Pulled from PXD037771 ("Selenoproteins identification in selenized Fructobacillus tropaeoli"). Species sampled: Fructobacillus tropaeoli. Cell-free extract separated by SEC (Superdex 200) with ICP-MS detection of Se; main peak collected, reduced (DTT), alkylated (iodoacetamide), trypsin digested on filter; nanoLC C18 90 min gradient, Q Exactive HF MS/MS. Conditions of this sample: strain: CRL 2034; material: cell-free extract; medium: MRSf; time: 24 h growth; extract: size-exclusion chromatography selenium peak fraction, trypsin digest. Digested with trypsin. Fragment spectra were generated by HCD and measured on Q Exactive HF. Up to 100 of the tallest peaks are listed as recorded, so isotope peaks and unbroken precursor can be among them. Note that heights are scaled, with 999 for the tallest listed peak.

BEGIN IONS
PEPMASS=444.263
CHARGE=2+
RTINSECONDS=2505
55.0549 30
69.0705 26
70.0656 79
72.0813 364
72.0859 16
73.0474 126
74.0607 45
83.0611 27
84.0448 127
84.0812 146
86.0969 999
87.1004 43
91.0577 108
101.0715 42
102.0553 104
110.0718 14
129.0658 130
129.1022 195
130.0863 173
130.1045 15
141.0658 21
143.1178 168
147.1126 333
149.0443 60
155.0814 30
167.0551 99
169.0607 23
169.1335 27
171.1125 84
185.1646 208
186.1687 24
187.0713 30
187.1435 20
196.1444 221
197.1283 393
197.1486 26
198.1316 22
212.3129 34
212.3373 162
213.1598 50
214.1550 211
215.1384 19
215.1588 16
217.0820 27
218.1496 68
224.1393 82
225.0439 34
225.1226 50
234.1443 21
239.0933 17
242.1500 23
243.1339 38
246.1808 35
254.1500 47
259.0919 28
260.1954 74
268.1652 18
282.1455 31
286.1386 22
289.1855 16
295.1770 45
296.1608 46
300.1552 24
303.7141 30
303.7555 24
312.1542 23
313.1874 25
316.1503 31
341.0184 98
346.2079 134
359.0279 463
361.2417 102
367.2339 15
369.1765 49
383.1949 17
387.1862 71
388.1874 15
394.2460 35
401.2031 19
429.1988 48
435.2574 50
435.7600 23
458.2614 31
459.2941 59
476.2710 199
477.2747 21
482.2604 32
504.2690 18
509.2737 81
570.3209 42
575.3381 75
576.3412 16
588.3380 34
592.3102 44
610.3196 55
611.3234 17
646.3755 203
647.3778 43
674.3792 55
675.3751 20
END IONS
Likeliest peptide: QIAVDTIK, almost certain, 99%
Modified residues: none
Calculated monoisotopic mass: 886.5124 Da
Share of listed intensity explained: 60%
Protein: S-adenosylmethionine synthase (metK, A0ABN9YW27)
Location: 66-73
Protein's organism: Fructobacillus tropaeoli
Observed mass: 886.511 Da
Order not shown by the fragments: Q1-I2
Annotated peaks:
mz,ion
147.1126,y_1
260.1954,y_2
361.2417,y_3
476.2710,y_4
575.3381,y_5
646.3755,y_6
242.1500,b_2
313.1874,b_3
129.1022,y_1-18
130.0863,y_1-17
458.2614,y_4-18
224.1393,b_2-18
225.1226,b_2-17
295.1770,b_3-18
296.1608,b_3-17
394.2460,b_4-18
509.2737,b_5-18
610.3196,b_6-18
101.0715,a_1
214.1550,a_2
435.2574,p-18^2+
143.1178,int AV-28
171.1125,int AV
187.1435,int TI-28
197.1283,int TI-18
215.1384,int TI
217.0820,int DT
286.1386,int AVD
316.1503,int VDT
387.1862,int AVDT
72.0813,imm(V)
74.0607,imm(T)
84.0448,imm(Q-17)
84.0812,imm(K-17)
86.0969,imm(L/I)
87.1004,imm(L/I) 13C
130.1045,y_1-18 13C
198.1316,int TI-18 13C
215.1588,a_2 13C
388.1874,int AVDT 13C
435.7600,p-18^2+ 13C
477.2747,y_4 13C
576.3412,y_5 13C
611.3234,b_6-18 13C
647.3778,y_6 13C
Likely co-fragmented peptide: EGLEIGAAK/2 at m/z 444.25, with b_2 187.0713, y_2 218.1496, y_3 289.1855, b_3 300.1552, y_4 346.2079, b_4 429.1988, y_5 459.2941, y_6 588.3380